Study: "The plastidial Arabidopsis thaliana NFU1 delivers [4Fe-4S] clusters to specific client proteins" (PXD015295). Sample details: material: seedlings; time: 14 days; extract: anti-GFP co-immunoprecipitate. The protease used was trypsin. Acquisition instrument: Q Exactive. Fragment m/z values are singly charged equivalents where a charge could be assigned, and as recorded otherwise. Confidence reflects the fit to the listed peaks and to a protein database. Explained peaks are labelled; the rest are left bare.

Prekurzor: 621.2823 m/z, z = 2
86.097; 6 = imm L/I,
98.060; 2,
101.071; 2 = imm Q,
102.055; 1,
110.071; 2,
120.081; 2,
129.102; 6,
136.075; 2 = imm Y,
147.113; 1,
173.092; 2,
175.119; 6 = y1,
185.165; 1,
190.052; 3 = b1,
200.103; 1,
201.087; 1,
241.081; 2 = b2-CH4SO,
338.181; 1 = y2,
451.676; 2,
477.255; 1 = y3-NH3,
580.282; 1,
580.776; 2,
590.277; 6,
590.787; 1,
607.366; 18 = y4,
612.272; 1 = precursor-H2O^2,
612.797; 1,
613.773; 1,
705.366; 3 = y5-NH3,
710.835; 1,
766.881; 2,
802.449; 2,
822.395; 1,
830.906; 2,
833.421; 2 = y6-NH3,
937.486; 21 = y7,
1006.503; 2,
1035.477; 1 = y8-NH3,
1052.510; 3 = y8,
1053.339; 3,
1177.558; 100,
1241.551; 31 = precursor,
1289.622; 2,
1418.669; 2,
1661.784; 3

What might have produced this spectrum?
* (+42.01)-M(+15.99)DSQDIRYR: 99%

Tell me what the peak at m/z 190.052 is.
The identity of the m/z 190.052 peak is b1: the first residue (M), charge 1+.

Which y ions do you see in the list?
y1, y2, y4, y7 and y8.

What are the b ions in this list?
b1.

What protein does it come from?
Translocator protein homolog (TSPO, O82245), residues 1 to 9 (shared; other genes: 1).